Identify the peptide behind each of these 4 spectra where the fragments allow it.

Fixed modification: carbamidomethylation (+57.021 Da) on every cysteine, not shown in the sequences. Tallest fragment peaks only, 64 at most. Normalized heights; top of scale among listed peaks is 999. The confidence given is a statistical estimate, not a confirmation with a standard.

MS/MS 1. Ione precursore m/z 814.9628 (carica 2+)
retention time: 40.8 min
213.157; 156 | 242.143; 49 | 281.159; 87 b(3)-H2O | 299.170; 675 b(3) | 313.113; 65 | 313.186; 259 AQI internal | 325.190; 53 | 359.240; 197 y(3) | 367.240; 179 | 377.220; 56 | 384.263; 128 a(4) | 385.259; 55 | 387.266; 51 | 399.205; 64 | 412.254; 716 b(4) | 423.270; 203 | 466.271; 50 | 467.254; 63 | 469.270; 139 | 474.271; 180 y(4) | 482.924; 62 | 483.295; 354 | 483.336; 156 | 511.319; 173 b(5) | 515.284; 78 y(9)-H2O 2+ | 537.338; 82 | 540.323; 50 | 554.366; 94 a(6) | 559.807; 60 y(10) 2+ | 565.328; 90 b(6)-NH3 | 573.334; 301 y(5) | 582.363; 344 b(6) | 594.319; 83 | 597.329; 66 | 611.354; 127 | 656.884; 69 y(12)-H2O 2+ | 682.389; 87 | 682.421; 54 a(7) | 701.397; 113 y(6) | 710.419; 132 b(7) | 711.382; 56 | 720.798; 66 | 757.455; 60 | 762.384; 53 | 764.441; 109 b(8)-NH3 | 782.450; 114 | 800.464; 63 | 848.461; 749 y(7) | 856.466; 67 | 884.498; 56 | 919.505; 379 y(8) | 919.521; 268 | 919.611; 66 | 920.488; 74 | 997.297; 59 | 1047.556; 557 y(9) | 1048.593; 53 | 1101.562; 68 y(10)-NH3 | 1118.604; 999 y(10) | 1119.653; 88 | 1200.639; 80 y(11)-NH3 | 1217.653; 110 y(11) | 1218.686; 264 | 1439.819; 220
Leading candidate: VAQIVAQAFQVDIAR 99%
Molecular formula: C73H121N21O21; Theoretical neutral mass: 1627.9046 Da; Matched intensity: 64%; Backbone bonds with an ion: 10 of 14; Protein: Xanthine dehydrogenase large subunit (CCNA_02701, A0A0H3CAI4); Measured neutral mass: 1627.911 Da

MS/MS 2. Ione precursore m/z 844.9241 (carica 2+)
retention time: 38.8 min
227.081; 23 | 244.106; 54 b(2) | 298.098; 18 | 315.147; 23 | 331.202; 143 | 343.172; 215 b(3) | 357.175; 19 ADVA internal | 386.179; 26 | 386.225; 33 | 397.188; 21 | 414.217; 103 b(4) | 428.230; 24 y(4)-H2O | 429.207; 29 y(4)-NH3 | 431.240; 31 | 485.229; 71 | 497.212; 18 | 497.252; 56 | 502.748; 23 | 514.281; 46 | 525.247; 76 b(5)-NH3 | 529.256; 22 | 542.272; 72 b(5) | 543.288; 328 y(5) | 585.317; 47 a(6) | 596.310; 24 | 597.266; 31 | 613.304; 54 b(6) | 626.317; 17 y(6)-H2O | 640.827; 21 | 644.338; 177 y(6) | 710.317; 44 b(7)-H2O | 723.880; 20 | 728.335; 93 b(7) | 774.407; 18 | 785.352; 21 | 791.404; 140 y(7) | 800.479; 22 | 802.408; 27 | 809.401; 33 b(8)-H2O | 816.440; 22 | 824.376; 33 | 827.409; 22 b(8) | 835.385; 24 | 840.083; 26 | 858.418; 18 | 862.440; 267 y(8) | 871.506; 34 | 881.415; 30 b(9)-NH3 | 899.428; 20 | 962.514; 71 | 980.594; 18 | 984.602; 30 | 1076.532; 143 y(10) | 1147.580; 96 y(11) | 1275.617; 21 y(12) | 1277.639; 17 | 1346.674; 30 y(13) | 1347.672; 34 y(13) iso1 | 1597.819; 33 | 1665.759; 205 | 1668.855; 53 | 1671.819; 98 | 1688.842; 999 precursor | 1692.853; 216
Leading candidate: WGVAQADVAFTPDGVR 99%
Molecular formula: C76H113N21O23; Theoretical neutral mass: 1687.8318 Da; Matched intensity: 66%; Backbone bonds with an ion: 10 of 15; Protein: Xanthine dehydrogenase large subunit (CCNA_02701, A0A0H3CAI4); Measured neutral mass: 1687.834 Da

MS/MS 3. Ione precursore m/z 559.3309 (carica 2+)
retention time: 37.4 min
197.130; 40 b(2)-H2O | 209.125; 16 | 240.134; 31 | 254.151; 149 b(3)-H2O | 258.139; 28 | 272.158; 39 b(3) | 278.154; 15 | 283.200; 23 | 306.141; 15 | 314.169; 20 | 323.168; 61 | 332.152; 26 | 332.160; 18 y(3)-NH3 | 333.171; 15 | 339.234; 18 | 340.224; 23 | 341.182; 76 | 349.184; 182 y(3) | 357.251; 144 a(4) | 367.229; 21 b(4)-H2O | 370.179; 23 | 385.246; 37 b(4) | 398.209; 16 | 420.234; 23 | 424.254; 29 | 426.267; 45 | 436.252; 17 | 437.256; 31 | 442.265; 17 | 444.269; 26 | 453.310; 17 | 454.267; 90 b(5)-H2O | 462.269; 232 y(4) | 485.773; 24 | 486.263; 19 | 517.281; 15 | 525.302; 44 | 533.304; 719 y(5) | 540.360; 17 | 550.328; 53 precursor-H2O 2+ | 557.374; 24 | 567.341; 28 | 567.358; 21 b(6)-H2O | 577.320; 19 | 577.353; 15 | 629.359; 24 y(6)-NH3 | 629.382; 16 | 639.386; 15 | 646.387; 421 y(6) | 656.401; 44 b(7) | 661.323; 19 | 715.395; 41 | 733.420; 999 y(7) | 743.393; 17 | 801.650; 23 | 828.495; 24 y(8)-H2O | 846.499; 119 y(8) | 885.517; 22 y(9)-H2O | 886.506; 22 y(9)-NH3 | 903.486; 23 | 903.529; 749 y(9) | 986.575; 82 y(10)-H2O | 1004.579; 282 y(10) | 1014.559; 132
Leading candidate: LTGLSLALSSR 99%
Molecular formula: C48H88N14O16; Theoretical neutral mass: 1116.6503 Da; Matched intensity: 80%; Backbone bonds with an ion: 8 of 10; Protein: Xanthine dehydrogenase large subunit (CCNA_02701, A0A0H3CAI4); Measured neutral mass: 1116.647 Da

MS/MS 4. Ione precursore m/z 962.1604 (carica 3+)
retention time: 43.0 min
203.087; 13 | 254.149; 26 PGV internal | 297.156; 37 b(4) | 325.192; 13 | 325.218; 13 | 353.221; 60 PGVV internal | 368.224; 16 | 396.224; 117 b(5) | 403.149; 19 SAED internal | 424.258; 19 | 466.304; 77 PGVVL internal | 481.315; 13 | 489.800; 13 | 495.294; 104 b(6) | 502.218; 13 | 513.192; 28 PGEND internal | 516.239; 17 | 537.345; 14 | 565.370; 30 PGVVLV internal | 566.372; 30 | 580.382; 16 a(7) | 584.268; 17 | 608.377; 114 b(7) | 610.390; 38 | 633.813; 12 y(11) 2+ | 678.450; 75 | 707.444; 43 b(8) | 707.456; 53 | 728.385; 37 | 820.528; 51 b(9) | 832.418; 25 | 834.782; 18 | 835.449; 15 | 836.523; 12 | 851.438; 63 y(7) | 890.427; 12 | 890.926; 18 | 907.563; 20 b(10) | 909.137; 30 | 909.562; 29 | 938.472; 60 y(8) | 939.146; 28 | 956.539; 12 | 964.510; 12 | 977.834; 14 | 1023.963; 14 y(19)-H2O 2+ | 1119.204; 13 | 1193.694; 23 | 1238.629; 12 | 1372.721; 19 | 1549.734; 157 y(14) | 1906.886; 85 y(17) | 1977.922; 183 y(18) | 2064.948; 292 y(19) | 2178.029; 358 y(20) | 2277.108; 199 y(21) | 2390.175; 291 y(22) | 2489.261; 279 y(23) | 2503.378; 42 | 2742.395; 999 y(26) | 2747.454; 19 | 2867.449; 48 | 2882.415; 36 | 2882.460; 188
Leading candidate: AAPGVVLVISAEDIPGENDVSPVIHDDR 50% or AAPGVVLVLSAEDIPGENDVSPVIHDDR 50%
Measured neutral mass: 2883.459 Da

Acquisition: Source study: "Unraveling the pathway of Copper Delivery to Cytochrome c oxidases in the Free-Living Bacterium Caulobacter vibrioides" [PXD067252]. Species of origin: Caulobacter vibrioides NA1000. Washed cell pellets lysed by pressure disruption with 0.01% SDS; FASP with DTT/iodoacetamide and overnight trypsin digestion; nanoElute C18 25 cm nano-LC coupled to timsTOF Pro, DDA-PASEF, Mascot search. Proteolysis was carried out with trypsin. The experiment used timsTOF Pro as its mass spectrometer.